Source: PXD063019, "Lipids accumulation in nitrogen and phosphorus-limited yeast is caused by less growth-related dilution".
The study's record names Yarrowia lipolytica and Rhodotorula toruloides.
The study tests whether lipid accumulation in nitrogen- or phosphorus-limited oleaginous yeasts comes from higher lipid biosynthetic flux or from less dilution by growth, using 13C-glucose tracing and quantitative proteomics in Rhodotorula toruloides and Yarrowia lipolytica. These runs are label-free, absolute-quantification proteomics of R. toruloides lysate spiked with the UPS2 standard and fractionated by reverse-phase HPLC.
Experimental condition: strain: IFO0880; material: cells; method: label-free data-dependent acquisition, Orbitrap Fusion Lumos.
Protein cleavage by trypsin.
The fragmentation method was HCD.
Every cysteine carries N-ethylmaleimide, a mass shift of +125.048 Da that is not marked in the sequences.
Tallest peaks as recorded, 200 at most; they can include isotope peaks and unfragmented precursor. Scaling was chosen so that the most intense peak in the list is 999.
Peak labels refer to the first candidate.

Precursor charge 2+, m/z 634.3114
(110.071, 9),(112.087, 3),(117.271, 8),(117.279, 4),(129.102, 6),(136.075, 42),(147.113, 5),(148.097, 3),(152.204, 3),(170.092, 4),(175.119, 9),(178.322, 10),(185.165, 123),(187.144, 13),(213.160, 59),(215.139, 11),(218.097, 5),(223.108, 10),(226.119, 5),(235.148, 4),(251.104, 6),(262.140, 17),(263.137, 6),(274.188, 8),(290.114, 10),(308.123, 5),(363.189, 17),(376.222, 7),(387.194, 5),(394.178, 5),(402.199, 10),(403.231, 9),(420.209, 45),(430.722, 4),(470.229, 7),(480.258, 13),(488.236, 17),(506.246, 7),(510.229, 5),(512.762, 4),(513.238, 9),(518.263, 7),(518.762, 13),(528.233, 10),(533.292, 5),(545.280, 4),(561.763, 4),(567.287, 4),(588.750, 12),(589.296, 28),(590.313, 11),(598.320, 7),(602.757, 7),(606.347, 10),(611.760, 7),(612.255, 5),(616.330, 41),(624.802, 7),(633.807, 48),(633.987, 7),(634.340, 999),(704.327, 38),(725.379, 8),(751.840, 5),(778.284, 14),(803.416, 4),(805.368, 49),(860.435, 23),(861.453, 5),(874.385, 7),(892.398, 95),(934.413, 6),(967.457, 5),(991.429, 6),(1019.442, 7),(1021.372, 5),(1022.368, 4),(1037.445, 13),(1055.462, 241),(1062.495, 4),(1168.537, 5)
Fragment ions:
112.087	imm. R-NH3
136.075	imm. Y
175.119	y1
185.165	a2
213.160	b2
223.108	internal YS-CO
251.104	internal YS
274.188	y2
376.222	b3
394.178	y7-H2O^2+
403.231	y3
518.263	y4
528.233	y9^2+
589.296	y5
704.327	y6
805.368	y7
874.385	y8-H2O
892.398	y8
1037.445	y9-H2O
1055.462	y9
1168.537	y10
Candidates:
#1 VIYSTDADEVR | 99%
Mods: none; Elemental formula: C54H86N14O21; Calculated mass: 1266.6092 Da; Precursor mass error: -0.7 ppm; Matched intensity: 33%; Backbone bonds with an ion: 10 of 10; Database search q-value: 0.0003